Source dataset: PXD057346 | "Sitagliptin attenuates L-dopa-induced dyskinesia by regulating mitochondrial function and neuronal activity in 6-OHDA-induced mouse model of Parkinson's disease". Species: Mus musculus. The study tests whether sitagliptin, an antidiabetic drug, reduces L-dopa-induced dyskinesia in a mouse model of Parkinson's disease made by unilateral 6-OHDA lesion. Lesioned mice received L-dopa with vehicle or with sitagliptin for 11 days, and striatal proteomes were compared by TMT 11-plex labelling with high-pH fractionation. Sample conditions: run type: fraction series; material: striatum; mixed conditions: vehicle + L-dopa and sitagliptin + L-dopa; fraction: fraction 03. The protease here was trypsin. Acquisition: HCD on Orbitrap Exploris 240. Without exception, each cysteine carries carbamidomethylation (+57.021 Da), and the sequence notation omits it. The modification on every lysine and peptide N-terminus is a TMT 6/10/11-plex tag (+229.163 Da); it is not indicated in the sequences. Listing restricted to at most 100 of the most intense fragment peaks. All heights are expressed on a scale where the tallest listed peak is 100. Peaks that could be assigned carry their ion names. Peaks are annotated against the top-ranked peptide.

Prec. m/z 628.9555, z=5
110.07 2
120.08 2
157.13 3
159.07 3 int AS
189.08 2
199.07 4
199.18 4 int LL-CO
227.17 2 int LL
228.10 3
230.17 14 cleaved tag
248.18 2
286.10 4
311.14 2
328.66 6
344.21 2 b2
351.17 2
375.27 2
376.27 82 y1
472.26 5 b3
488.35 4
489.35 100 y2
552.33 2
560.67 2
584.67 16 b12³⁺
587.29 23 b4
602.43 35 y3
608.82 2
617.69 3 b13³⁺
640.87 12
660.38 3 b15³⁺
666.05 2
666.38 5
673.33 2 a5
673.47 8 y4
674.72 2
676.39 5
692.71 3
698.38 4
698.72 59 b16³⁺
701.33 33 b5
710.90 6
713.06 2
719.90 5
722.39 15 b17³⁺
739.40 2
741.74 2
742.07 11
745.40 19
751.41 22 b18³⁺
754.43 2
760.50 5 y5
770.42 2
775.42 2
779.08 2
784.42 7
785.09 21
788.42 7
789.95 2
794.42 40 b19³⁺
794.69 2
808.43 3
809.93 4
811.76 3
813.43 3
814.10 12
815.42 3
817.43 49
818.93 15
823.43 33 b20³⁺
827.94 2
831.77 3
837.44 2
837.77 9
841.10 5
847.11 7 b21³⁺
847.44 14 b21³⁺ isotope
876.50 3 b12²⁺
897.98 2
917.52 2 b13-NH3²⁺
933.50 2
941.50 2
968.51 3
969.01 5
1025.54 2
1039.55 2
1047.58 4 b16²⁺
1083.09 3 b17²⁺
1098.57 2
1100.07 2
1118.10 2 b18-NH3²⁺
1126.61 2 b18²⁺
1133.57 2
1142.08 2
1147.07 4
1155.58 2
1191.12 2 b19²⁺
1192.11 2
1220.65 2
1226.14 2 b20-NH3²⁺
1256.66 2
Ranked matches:
* GGQDNIPVLKRDVAGDASESALLK (secure, 99%)
Calculated monoisotopic mass: 3139.7810 Da | Precursor error: -12.7 ppm | Intensity explained: 63% | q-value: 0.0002 | Source protein: Sodium/potassium-transporting ATPase subunit alpha-3 (Atp1a3, Q6PIC6) | Position in protein: 425-448 | Protein's organism: Mus musculus | Precursor neutral mass: 3139.741 Da